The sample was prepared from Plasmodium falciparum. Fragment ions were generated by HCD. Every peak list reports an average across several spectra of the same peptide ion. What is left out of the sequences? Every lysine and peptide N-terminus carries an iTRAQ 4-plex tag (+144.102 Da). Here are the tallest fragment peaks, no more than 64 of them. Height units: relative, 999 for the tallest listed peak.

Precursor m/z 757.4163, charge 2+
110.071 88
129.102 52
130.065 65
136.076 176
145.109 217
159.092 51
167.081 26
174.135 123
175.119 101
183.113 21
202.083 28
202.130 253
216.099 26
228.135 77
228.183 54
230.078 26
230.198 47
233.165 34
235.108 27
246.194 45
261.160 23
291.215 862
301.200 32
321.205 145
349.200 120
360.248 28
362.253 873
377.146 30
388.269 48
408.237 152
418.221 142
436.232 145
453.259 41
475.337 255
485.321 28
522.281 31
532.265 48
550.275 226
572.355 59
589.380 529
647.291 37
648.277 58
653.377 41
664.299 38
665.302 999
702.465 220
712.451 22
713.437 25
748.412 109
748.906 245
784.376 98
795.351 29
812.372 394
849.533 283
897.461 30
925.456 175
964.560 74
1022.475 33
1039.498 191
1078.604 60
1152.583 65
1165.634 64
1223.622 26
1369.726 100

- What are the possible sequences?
  GFSNDFINIAK (99%)

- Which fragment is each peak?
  {"291.215": "y1", "362.253": "y2", "475.337": "y3", "589.380": "y4", "702.465": "y5", "849.533": "y6", "964.560": "y7", "1078.604": "y8", "1165.634": "y9", "202.130": "b1", "349.200": "b2", "436.232": "b3", "550.275": "b4", "665.302": "b5", "812.372": "b6", "925.456": "b7", "1039.498": "b8", "1152.583": "b9", "1223.622": "b10", "572.355": "y4-NH3", "418.221": "b3-H2O", "532.265": "b4-H2O", "647.291": "b5-H2O", "648.277": "b5-NH3", "795.351": "b6-NH3", "1022.475": "b8-NH3", "174.135": "a1", "321.205": "a2", "408.237": "a3", "522.281": "a4", "784.376": "a6", "897.461": "a7", "748.412": "precursor-H2O(2+)", "748.906": "precursor-NH3(2+)", "202.083": "int. SN", "228.135": "int. IN", "230.078": "int. ND", "233.165": "int. FI-CO", "235.108": "int. FS", "261.160": "int. FI", "377.146": "int. NDF", "145.109": "intact tag"}